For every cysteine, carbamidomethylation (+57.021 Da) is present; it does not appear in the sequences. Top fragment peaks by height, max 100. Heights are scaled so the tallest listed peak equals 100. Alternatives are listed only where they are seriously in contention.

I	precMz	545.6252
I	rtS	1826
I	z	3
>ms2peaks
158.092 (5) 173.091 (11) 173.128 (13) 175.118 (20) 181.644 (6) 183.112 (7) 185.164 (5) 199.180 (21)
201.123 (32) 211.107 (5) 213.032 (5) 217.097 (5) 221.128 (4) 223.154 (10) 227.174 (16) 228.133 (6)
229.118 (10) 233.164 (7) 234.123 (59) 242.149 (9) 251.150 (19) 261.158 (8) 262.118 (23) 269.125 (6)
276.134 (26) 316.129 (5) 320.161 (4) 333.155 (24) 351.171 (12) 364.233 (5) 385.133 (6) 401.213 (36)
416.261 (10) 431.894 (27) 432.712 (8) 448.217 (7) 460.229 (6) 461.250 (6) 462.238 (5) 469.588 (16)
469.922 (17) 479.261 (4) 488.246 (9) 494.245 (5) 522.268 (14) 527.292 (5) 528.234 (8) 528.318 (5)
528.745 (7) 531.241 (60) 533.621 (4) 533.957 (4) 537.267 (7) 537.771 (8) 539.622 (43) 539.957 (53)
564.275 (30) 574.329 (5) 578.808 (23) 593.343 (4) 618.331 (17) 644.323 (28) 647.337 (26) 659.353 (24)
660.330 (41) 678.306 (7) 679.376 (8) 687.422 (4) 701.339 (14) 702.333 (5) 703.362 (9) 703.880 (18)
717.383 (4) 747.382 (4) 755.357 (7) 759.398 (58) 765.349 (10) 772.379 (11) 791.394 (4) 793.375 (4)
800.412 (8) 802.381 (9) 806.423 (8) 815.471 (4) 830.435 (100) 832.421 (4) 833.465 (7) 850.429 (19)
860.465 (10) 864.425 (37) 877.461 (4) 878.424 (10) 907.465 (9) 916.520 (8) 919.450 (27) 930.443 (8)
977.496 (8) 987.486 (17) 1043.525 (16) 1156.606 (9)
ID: EVLHILQTHYPER
Probability: 99%
Modifications: none | Chemical formula: C74H115N21O21 | Monoisotopic mass: 1633.8576 Da | Error: -2.4 ppm | Intensity explained: 33% | Cleavages seen: 10 of 12 | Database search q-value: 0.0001 | Protein match: Phosphatidylinositol transfer protein PDR16 (PDR16, P53860) | Organism: Saccharomyces cerevisiae | Neutral mass: 1633.854 Da
Fragment matches:
158.09  y1-NH3
175.12  y1
201.12  a2
211.11  b2-H2O
229.12  b2
351.17  y5++
364.23  int LHI
401.21  y3
431.89  y10+++
461.25  b4-H2O
469.59  y11+++
469.92  y11+++ isotope
479.26  b4
522.27  y8++
527.29  b9-H2O++
539.62  p-H2O+++
539.96  p-NH3+++
564.28  y4
574.33  b5-H2O
578.81  y9++
647.34  y10++
687.42  b6-H2O
701.34  y5
703.88  y11++
802.38  y6
815.47  b7-H2O
916.52  b8-H2O
930.44  y7
1043.53  y8
1156.61  y9
Probable co-eluting peptide: TAFQIPGDDK (2+, m/z 546.27): b2 173.09, b3 320.16, b4 448.22, y5 531.24, y6 644.32, y7 772.38, y8 919.45

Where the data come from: Sample source (organism): Saccharomyces cerevisiae. Sample details: strain: BY4741; material: isolated vacuoles; genotype: vps35 deletion; time: stationary phase. Protease for the digest: trypsin. Mass spectrometer Orbitrap Eclipse, fragmentation HCD.